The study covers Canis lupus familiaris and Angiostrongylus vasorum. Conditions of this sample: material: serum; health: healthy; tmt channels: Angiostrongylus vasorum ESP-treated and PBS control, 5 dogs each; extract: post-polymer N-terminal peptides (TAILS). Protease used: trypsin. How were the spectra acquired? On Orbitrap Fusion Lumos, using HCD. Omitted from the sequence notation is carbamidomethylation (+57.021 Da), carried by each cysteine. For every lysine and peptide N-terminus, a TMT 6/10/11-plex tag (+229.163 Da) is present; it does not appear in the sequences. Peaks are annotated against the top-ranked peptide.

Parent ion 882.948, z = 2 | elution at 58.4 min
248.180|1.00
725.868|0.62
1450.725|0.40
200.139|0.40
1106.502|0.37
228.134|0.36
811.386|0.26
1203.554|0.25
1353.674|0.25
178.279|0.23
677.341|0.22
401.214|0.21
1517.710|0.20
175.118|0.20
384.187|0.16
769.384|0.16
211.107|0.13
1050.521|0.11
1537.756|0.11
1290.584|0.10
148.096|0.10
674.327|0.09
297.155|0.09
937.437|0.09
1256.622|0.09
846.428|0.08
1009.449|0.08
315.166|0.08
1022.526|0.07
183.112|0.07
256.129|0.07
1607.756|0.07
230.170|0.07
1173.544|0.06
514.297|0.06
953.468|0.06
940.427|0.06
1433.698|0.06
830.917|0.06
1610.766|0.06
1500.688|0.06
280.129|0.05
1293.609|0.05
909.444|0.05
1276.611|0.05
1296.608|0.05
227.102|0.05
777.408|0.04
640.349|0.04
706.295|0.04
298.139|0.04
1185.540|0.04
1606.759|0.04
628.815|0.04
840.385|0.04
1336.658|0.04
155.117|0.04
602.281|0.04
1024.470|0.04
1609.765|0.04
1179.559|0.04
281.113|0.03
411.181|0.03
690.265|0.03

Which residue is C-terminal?
Residue: arginine (R).

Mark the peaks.
ion	m/z
y1	175.118
y3	401.214
y4	514.297
y5	674.327
y6	811.386
y7	940.427
y3-NH3	384.187
y8-H2O	1009.449
y9-H2O	1106.502
y10-H2O	1203.554
y10-H2O++	602.281
y11-H2O	1290.584
internal HCI	411.181
tag ion	230.170

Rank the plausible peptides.
NLSPPSEHCIPER - 99%

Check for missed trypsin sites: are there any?
Zero missed sites.

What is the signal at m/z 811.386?
The ion y6 accounts for m/z 811.386: the last 6 residues (HCIPER), charge 1+.

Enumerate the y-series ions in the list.
y1, y3, y4, y5, y6 and y7.